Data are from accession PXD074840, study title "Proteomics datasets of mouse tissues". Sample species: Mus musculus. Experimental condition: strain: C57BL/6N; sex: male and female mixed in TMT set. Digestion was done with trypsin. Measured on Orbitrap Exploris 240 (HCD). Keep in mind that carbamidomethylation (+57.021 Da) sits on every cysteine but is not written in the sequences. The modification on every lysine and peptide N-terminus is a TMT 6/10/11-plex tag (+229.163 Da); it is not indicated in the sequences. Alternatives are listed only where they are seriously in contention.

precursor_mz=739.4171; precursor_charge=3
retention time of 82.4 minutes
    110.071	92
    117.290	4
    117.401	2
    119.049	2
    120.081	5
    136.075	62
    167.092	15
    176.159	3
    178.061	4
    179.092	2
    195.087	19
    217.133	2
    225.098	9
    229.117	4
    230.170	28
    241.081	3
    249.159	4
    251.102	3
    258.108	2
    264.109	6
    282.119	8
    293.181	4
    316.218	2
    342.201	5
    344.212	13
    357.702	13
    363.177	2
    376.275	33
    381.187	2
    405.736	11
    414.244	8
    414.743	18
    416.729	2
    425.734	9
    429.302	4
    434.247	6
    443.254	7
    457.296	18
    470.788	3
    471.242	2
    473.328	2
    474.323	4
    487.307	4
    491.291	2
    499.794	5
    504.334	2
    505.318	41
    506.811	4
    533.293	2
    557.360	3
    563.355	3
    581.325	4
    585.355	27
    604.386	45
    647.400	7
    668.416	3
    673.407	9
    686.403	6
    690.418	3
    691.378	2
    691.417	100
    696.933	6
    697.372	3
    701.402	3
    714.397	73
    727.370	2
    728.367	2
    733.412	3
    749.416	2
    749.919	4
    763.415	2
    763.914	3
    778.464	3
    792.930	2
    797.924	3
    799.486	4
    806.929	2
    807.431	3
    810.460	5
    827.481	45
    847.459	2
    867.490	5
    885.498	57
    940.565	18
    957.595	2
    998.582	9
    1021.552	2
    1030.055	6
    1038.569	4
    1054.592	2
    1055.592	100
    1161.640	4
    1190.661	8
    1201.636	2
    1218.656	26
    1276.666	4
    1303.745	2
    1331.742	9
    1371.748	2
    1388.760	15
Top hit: NLQELLDYIGHSVEK (75%) / NLQEILDYIGHSVEK (25%)
Assignments for the leading candidate: imm H at 110.071 | imm Y at 136.075 | int(GH-CO) at 167.092 | int(GH) at 195.087 | int(HS) at 225.098 | int(LD) at 229.117 | intact tag at 230.170 | int(QE) at 258.108 | int(GHS-H2O) at 264.109 | int(GHS) at 282.119 | a1 at 316.218 | int(LLD) at 342.201 | b1 at 344.212 | y1 at 376.275 | int(GHSV) at 381.187 | y5-H2O^2 at 405.736 | y5^2 at 414.743 | a2 at 429.302 | y6-H2O^2 at 434.247 | y6^2 at 443.254 | b2 at 457.296 | int(ELLD) at 471.242 | y2-H2O at 487.307 | y7^2 at 499.794 | y2 at 505.318 | a3 at 557.360 | y8^2 at 581.325 | b3 at 585.355 | y3 at 604.386 | y4-H2O at 673.407 | a4 at 686.403 | y4 at 691.417 | b4-NH3 at 697.372 | b4 at 714.397 | parent-H2O^3 at 733.412 | b11^2 at 763.415 | b11^2 iso1 at 763.914 | b12-H2O^2 at 797.924 | a5 at 799.486 | b12^2 at 806.929 | b12^2 iso1 at 807.431 | b5-NH3 at 810.460 | b5 at 827.481 | b13-H2O^2 at 847.459 | y6-H2O at 867.490 | y6 at 885.498 | b6 at 940.565 | y7 at 998.582 | b7-NH3 at 1038.569 | b7 at 1055.592 | y8 at 1161.640 | a8 at 1190.661 | b8-NH3 at 1201.636 | b8 at 1218.656 | y9 at 1276.666 | a9 at 1303.745 | b9 at 1331.742 | b10 at 1388.760